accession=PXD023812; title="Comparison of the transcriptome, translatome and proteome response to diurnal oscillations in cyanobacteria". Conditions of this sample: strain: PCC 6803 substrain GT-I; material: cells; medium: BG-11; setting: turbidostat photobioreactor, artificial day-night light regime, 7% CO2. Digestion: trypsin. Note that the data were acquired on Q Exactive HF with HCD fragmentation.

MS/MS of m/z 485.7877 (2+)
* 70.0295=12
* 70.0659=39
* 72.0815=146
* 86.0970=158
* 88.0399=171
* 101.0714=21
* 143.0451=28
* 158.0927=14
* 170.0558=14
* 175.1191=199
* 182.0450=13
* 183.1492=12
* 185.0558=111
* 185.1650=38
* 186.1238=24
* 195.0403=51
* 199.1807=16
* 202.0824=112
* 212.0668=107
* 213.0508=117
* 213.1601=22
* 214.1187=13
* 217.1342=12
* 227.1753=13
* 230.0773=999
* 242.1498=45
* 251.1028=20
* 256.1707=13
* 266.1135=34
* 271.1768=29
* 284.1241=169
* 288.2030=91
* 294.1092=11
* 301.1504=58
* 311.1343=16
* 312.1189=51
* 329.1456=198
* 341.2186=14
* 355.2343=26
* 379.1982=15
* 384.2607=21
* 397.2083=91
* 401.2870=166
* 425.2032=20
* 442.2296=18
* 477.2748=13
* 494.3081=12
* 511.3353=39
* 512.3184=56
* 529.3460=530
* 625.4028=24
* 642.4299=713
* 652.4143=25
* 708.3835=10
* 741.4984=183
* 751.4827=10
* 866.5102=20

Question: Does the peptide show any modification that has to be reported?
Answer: The answer is no.

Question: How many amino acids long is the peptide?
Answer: Number of residues: 8.

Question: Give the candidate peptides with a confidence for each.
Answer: DNVLQLIR, 99%

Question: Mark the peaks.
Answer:
y1	175.1191
y2	288.2030
y3	401.2870
y4	529.3460
y5	642.4299
y6	741.4984
b2	230.0773
b3	329.1456
b4	442.2296
y1-NH3	158.0927
y2-NH3	271.1768
y3-NH3	384.2607
y4-H2O	511.3353
y4-NH3	512.3184
y5-NH3	625.4028
b2-H2O	212.0668
b2-NH3	213.0508
b3-H2O	311.1343
b3-NH3	312.1189
b4-NH3	425.2032
a1	88.0399
a2	202.0824
a3	301.1504
precursor-NH3++	477.2748
internal VL-CO	185.1650
internal NV-CO	186.1238
internal LI-CO	199.1807
internal VL	213.1601
internal NV	214.1187
internal LI	227.1753
internal LQ	242.1498
internal VLQ	341.2186
internal LQL	355.2343
imm. V	72.0815
imm. L/I	86.0970
imm. Q	101.0714

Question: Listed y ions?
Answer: y1, y2, y3, y4, y5 and y6.

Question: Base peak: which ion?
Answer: At m/z 230.0773: b2, corresponding to the first 2 residues (DN), charge 1+.

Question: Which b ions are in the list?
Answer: b2, b3 and b4.